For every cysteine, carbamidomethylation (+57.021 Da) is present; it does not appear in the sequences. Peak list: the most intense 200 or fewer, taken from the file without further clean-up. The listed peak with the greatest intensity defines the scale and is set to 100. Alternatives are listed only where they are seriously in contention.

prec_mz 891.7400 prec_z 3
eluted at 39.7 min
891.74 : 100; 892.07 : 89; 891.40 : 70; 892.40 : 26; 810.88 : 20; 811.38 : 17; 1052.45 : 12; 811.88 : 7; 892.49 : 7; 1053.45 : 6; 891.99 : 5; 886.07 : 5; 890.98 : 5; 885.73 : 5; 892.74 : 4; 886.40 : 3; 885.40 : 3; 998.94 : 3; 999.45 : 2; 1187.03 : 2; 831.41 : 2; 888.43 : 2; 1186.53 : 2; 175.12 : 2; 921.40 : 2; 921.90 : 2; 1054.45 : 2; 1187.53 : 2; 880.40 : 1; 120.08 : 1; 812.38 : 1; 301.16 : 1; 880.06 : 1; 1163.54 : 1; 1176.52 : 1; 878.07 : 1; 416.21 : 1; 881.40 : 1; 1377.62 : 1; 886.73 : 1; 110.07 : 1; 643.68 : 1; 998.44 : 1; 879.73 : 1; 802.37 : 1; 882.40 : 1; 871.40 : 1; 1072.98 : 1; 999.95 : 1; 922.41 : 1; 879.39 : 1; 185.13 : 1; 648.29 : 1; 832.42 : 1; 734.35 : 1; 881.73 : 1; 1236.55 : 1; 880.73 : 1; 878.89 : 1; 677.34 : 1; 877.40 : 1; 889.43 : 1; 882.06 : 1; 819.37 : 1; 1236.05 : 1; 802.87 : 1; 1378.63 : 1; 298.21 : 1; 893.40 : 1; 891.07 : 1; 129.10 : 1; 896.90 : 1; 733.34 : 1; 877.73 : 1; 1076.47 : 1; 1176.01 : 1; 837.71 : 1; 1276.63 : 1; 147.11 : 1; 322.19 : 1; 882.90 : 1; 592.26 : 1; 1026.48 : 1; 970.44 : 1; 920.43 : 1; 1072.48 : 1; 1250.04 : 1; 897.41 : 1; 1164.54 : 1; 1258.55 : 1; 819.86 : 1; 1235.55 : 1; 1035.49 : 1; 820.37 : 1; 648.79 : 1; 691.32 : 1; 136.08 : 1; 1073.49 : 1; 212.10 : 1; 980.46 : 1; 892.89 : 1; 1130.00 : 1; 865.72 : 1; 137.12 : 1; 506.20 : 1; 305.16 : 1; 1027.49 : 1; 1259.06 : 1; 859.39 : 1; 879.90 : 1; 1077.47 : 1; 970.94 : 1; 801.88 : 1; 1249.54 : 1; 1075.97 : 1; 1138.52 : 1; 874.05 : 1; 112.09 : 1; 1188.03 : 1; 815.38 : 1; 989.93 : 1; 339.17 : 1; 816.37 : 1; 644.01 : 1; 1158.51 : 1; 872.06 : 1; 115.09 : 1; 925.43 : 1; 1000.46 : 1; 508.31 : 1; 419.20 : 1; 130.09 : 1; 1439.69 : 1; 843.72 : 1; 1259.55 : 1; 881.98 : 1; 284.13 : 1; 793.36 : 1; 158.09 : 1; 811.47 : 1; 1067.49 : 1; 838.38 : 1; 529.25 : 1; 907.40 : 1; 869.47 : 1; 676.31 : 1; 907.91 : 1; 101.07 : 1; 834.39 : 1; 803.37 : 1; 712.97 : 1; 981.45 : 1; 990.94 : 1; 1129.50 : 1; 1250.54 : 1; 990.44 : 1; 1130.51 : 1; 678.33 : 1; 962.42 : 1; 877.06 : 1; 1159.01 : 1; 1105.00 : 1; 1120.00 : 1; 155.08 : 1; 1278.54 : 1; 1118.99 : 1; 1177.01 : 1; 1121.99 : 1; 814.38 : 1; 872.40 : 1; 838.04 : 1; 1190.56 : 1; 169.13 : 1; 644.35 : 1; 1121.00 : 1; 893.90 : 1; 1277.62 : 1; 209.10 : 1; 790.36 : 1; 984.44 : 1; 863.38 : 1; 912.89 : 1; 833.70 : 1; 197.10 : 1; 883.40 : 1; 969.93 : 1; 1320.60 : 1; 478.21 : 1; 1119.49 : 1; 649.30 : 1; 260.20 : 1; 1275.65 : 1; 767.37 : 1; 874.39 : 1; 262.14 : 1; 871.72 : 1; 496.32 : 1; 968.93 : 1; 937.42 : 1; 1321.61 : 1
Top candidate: SGRGGNFGFGDSRGGGGNFGPGPGSNFR via the M+1 peak
Estimated confidence: highly likely, 90%
Modifications: none; Molecular formula: C113H162N40O37; Calculated mass: 2671.2025 Da; Intensity explained: 86%; Cleavages seen: 19 of 27; Taxon: Homo sapiens; Observed mass: 2672.198 Da (M+1 peak); Stretches of unproven order: S1-R3, G15-N18, P23-S25
Ion assignments: 175.12 [y(1) +R], 322.19 [y(2) +F], 677.34 [y(6)], 339.17 [y(6) 2+], 734.35 [y(7) +G], 831.41 [y(8) +P], 416.21 [y(8) 2+], 888.43 [y(9) +G], 1035.49 [y(10) +F], 1320.60 [y(14)], 1377.62 [y(15) +G], 767.37 [y(16) 2+ +R], 810.88 [y(17) 2+ +S], 896.90 [y(19) 2+ +GD], 970.44 [y(20) 2+ +F], 998.94 [y(21) 2+ +G], 1072.48 [y(22) 2+ +F], 1129.50 [y(23) 2+ +N], 1186.53 [y(25) 2+ +GG], 301.16 [b(3) +SGR], 529.25 [b(6) +GGN], 676.31 [b(7) +F], 733.34 [b(8) +G], 937.42 [b(10) +FG], 1052.45 [b(11) +D], 648.29 [b(13) 2+ +SR], 921.40 [b(20) 2+], 969.93 [b(21) 2+ +P], 998.44 [b(22) 2+ +G], 1118.99 [b(25) 2+ +PGS], 1176.01 [b(26) 2+ +N], 1249.54 [b(27) 2+ +F], 158.09 [y(1)-NH3], 305.16 [y(2)-NH3], 419.20 [y(3)-NH3], 814.38 [y(8)-NH3], 871.40 [y(9)-NH3], 801.88 [y(17)-H2O 2+], 802.37 [y(17)-NH3 2+], 859.39 [y(18)-H2O 2+], 284.13 [b(3)-NH3], 863.38 [b(9)-NH3], 1278.54 [b(13)-NH3], 912.89 [b(20)-NH3 2+], 989.93 [b(22)-NH3 2+], 885.40 [precursor-H2O 3+], 891.40 [precursor 3+], 155.08 [internal GP], 212.10 [internal GPG], 112.09 [Imm-R-NH3], 120.08 [Imm-F], 648.79 [b(13) 2+ isotope], 802.87 [y(17)-NH3 2+ isotope], 803.37 [y(17)-NH3 2+ 2nd isotope], 811.38 [y(17) 2+ isotope], 811.88 [y(17) 2+ 2nd isotope], 812.38 [y(17) 2+ 3rd isotope], 815.38 [y(8)-NH3 isotope], 832.42 [y(8) isotope], 872.40 [y(9)-NH3 isotope], 885.73 [precursor-H2O 3+ isotope], 886.07 [precursor-H2O 3+ 2nd isotope], 886.40 [precursor-H2O 3+ 3rd isotope], 889.43 [y(9) isotope], 891.74 [precursor 3+ isotope], 892.07 [precursor 3+ 2nd isotope], 892.40 [precursor 3+ 3rd isotope], 897.41 [y(19) 2+ isotope], 921.90 [b(20) 2+ isotope], 922.41 [b(20) 2+ 2nd isotope], 970.94 [y(20) 2+ isotope], 990.44 [b(22)-NH3 2+ isotope], 990.94 [b(22)-NH3 2+ 2nd isotope], 999.45 [y(21) 2+ isotope], 999.95 [y(21) 2+ 2nd isotope], 1000.46 [y(21) 2+ 3rd isotope], 1053.45 [b(11) isotope], 1054.45 [b(11) 2nd isotope], 1072.98 [y(22) 2+ isotope], 1073.49 [y(22) 2+ 2nd isotope], 1119.49 [b(25) 2+ isotope], 1130.00 [y(23) 2+ isotope], 1130.51 [y(23) 2+ 2nd isotope], 1176.52 [b(26) 2+ isotope], 1177.01 [b(26) 2+ 2nd isotope], 1187.03 [y(25) 2+ isotope], 1187.53 [y(25) 2+ 2nd isotope], 1188.03 [y(25) 2+ 3rd isotope], 1250.04 [b(27) 2+ isotope], 1250.54 [b(27) 2+ 2nd isotope], 1321.61 [y(14) isotope], 1378.63 [y(15) isotope]

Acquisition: Derived from Homo sapiens. Cleavage enzyme: trypsin. Fragmentation mode: HCD.